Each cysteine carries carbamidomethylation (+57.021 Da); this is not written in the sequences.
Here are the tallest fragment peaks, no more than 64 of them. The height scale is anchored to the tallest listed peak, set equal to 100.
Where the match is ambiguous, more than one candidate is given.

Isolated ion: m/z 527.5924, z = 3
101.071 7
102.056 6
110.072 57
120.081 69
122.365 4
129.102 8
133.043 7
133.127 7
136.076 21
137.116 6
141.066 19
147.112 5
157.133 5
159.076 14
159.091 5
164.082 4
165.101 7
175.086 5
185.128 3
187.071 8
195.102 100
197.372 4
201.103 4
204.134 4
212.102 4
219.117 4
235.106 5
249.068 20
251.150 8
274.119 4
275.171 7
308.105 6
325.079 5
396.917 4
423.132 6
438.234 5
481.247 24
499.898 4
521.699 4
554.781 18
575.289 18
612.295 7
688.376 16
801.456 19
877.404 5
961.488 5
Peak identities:
ion	m/z
y1	147.11
y2	204.13
y3	275.17
y4	438.23
y5	575.29
y6	688.38
y7	801.46
y8	961.49
y8²⁺	481.25
y9²⁺	554.78
y10²⁺	612.30
y1-H2O	129.10
internal AD-CO	159.08
internal AD	187.07
internal YA	235.11
internal IH	251.15
internal CI	274.12
internal FC	308.11
internal DFC	423.13
imm(H)	110.07
imm(F)	120.08
imm(C(cam))	133.04
imm(Y)	136.08
Best match: [Carbamyl]-DKADFCIIHYAGK
Estimated probability: 99%
PTMs: carbamylation on the N-terminus
Elemental formula: C70H105N19O21S
Precursor mass error: +6.4 ppm
Intensity explained: 59%
Bond coverage: 10 of 12

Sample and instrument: The sample was taken from Homo sapiens. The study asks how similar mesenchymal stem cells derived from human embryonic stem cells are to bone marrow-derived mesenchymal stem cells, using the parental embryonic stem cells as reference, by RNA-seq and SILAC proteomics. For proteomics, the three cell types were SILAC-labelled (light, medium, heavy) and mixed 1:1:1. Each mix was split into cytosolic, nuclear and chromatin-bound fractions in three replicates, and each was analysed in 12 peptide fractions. The sample was digested using trypsin. The technique used to fragment the peptides was HCD.